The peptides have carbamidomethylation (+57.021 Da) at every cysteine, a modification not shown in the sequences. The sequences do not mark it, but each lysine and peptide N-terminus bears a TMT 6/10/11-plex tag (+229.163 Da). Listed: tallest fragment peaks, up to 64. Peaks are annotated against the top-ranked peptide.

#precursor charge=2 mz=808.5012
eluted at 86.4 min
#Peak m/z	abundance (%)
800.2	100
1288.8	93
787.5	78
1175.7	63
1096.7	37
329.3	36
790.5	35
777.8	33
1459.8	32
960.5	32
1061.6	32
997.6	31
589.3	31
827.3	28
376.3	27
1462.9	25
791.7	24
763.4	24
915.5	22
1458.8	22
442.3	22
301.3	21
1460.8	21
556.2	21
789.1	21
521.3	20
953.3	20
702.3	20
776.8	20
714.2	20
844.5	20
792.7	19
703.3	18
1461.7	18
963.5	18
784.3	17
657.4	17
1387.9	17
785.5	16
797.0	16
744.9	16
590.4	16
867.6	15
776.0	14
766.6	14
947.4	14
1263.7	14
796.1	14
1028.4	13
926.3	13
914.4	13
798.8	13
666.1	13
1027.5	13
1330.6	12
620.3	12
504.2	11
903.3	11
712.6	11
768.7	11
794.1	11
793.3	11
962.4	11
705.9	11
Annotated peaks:
376.3,y1
589.3,y3
590.4,y3 M+1
702.3,y4
914.4,b6
962.4,y6
1027.5,b7
Sequence: SHSIFLINVK (confidence 90%)
Mass error: +1.0 ppm
Share of listed intensity explained: 9%
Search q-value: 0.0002
From protein: Kinesin-1 heavy chain (KIF5B, P33176)
Position in protein: 204-213
Precursor neutral mass: 1614.988 Da
Order not fixed by the main ion series: S1-I4, F5-L6, N8-V9

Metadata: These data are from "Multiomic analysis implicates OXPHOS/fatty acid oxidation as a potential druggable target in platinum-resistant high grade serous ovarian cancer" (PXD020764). Origin (species): Homo sapiens. Paired high grade serous ovarian cancer cell lines taken from three patients before and after acquiring platinum resistance were treated with carboplatin (8 and 24 hours) or vehicle, in biological triplicate, and profiled by multiomics to find pathways linked to resistance. These runs are the acetylome of the cell lines, multiplexed as six TMT-10plex groups, each with a pooled bridge channel. Conditions of this sample: material: cells; health: high grade serous ovarian cancer; extract: acetyl-lysine peptide enrichment (acetylome); multiplexed conditions: cell line pairs (platinum-sensitive and resistant), carboplatin 8 h, 24 h or vehicle, plus bridge channel. Proteolysis was carried out with trypsin. Acquisition: CID on Orbitrap Fusion. Low-resolution MS/MS; allow 0.5 m/z on fragment masses.